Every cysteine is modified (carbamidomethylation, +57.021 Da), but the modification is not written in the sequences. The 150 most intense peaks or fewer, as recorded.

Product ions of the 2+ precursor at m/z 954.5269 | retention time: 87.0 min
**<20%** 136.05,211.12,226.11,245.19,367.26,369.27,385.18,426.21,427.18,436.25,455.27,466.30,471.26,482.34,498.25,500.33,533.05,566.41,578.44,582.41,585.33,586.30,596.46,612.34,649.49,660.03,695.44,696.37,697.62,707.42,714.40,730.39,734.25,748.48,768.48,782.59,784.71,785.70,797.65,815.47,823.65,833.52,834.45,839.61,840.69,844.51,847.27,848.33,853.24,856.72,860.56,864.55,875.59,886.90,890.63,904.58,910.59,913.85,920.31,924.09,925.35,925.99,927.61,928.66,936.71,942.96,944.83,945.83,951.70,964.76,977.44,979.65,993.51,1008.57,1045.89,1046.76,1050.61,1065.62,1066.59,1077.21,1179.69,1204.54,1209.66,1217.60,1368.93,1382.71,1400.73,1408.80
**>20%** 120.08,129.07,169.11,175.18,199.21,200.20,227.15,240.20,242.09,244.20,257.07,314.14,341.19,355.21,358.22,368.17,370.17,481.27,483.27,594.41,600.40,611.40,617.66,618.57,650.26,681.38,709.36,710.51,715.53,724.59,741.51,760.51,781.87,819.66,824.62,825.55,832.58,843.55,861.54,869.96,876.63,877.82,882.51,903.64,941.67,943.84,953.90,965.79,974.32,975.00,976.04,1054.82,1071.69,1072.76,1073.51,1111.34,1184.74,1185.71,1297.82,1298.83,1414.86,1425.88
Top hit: LLQQQLLDLQDELNPK [near certain, 99%]
PTMs: none | Formula: C84H142N22O28 | Error: +1.5 ppm | Backbone bonds with an ion: 10 of 15 | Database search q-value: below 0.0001 | Protein: Uncharacterized protein (TGME49_247050, S8EV82) | Location: 2161-2176 | Precursor neutral mass: 1907.039 Da | Residues the ladder does not order: L1-Q3, D8-L9, E12-L13, P15-K16
Matched peaks:
a2: 199.21
y2: 244.20
b3: 355.21
y3: 358.22
b4-NH3: 466.30
y5-H2O: 582.41
b5-NH3: 594.41
y5: 600.40
b5: 611.40
b5 13C: 612.34
y6: 715.53
b6: 724.59
b7-H2O: 819.66
y7-H2O: 825.55
y7: 843.55
y7 13C: 844.51
precursor-H2O²⁺: 945.83
y9: 1071.69
y9 13C: 1072.76
y10: 1184.74
y10 13C: 1185.71
y11: 1297.82
y11 13C: 1298.83
y12-NH3: 1408.80
y12: 1425.88

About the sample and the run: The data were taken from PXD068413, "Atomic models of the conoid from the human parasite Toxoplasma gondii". Sample origin: Toxoplasma gondii. Proteins were proteolysed with trypsin. The spectra were recorded on Orbitrap Eclipse. Expect fragment mass errors of up to 0.5 m/z.